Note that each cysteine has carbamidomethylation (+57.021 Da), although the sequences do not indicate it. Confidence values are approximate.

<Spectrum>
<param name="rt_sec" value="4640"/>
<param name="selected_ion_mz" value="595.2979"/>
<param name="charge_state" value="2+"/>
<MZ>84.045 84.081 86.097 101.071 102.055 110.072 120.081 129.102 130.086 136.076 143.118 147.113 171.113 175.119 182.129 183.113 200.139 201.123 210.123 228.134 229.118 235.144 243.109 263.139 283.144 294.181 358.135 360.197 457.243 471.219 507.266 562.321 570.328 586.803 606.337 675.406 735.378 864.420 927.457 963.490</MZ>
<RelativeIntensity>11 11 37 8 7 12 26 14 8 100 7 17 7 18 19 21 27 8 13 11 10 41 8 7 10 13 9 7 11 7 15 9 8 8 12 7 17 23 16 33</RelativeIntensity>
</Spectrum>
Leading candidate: VYNQDLYFK (99%)
Modified residues: none
Calculated mass: 1188.5815 Da
Cleavages seen: 5 of 8
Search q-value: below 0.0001
Organism: Glycine max
Observed mass: 1188.581 Da
Residues the ladder does not order: V1-Y2, N3-D5
Fragment ions: 84.045 immonium Q-NH3, 84.081 immonium K-NH3, 86.097 immonium L/I, 101.071 immonium Q, 120.081 immonium F, 129.102 y1-H2O, 130.086 y1-NH3, 136.076 immonium Y, 147.113 y1, 201.123 int. DL-CO, 229.118 int. DL, 235.144 a2, 243.109 int. NQ, 263.139 b2, 294.181 y2, 358.135 int. NQD, 457.243 y3, 471.219 int. NQDL, 570.328 y4, 927.457 y7
Probable co-eluting peptide: QVVEEVFANR, 2+, precursor 595.82. Ions: 175.119 y1, 228.134 b2, 360.197 y3, 507.266 y4, 606.337 y5, 735.378 y6, 864.420 y7, 963.490 y8

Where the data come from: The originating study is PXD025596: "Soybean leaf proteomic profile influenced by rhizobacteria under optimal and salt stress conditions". Sample origin: Glycine max. Experimental condition: material: leaf; setting: growth chamber, vermiculite; time: 28 days after planting. Protein cleavage by trypsin. Spectra were acquired on Q Exactive HF.